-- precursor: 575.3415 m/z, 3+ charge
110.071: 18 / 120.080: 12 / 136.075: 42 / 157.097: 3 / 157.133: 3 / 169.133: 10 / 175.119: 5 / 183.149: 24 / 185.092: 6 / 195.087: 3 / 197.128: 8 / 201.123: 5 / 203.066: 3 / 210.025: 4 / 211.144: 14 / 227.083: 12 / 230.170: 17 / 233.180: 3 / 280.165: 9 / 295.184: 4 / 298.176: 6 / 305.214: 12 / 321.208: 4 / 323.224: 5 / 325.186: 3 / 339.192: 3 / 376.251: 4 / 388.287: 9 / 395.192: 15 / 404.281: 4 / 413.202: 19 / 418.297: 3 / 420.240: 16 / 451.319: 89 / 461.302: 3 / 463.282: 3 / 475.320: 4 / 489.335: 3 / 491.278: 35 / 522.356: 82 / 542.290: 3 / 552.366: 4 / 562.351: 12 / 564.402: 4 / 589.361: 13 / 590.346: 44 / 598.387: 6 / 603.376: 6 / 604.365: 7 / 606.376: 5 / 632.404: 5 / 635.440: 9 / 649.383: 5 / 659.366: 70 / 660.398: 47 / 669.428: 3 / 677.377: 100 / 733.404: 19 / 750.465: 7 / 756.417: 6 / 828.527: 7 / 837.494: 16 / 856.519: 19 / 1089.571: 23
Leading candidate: [TMTpro]-DAVSPLSDLAK[TMTpro]
Chance of being right: 0.99
PTMs: a TMTpro tag on the N-terminus and a TMTpro tag on K11
Calculated mass: 1723.0013 Da
Mass error: +0.8 ppm
Share of listed intensity explained: 64%
Bond coverage: 9 of 10
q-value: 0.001
Precursor neutral mass: 1723.003 Da
Stretches of unproven order: P5-L6
Annotation:
451.32,y1
522.36,y2
635.44,y3
750.47,y4
837.49,y5
420.24,b1
491.28,b2
590.35,b3
677.38,b4
1089.57,b8
659.37,b4-H2O
756.42,b5-H2O
463.28,a2
562.35,a3
649.38,a4
157.10,internal SP-CO
183.15,internal PL-CO
185.09,internal SP
201.12,internal LS
203.07,internal SD
211.14,internal PL
280.17,internal SPL-H2O
298.18,internal SPL
413.20,internal PLSD
305.21,tag ion

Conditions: Cleaved with trypsin. The spectra were recorded on Orbitrap Exploris 480. Charge deconvolution was applied to those fragments whose charge was readable.